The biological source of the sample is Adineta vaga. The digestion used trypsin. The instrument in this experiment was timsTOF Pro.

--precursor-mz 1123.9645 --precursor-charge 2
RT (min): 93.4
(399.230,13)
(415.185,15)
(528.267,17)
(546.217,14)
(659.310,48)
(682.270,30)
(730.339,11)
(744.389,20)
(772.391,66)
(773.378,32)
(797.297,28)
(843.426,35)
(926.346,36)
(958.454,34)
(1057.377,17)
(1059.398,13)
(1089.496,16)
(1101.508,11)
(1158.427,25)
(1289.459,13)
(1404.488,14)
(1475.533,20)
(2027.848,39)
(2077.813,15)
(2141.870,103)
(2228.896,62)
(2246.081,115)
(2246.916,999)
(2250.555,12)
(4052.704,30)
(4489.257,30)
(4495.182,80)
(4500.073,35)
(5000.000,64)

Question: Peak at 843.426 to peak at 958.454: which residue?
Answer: The match is aspartate (D): gap 115.028, residue mass 115.027.

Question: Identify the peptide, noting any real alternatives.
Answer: IGLDEMLADMTMEDSDKM[+15.9949]DA [confident, 99%]

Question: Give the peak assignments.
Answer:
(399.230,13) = ?
(415.185,15) = ?
(528.267,17) = b5
(546.217,14) = ?
(659.310,48) = b6
(682.270,30) = y6
(730.339,11) = ?
(744.389,20) = ?
(772.391,66) = b7
(773.378,32) = ?
(797.297,28) = y7
(843.426,35) = b8
(926.346,36) = y8
(958.454,34) = b9
(1057.377,17) = y9
(1059.398,13) = ?
(1089.496,16) = b10
(1101.508,11) = ?
(1158.427,25) = y10
(1289.459,13) = y11
(1404.488,14) = y12
(1475.533,20) = y13
(2027.848,39) = ?
(2077.813,15) = ?
(2141.870,103) = ?
(2228.896,62) = ?
(2246.081,115) = ?
(2246.916,999) = precursor
(2250.555,12) = ?
(4052.704,30) = ?
(4489.257,30) = ?
(4495.182,80) = ?
(4500.073,35) = ?
(5000.000,64) = ?

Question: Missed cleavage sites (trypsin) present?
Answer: 1 missed: after K17.